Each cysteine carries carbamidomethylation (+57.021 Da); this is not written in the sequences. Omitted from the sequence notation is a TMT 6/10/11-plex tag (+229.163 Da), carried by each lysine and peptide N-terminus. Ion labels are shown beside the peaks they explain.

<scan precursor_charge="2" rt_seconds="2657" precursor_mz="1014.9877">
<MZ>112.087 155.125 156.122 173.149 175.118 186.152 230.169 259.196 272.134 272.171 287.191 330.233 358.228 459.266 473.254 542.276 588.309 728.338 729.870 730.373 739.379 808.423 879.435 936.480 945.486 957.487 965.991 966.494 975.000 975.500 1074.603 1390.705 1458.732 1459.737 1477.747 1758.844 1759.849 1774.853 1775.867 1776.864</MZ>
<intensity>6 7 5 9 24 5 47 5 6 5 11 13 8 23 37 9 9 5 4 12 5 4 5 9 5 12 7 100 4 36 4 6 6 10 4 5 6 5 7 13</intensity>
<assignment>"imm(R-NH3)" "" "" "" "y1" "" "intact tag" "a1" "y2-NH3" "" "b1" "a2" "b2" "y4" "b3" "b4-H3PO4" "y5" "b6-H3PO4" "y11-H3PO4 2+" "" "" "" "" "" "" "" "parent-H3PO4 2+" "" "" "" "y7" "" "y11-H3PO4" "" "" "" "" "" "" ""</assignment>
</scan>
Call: GADS[Phospho]GEEKEEGINR
Confidence: 99%
Modified residues: phosphorylation on S4 | Elemental formula: C74[13C]8H136N21[15N]2O34P | Theoretical neutral mass: 2027.9567 Da | Error: +2.1 ppm | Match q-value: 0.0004 | Organism: Homo sapiens

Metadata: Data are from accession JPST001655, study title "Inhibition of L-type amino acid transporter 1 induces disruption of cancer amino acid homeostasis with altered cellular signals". Derived from Homo sapiens. Experimental condition: material: biliary tract cancer cells; strain: KKU-100; time: 15 min; extract: Fe(III)-IMAC phosphopeptide enrichment. Digest: trypsin. The experiment used Q Exactive as its mass spectrometer.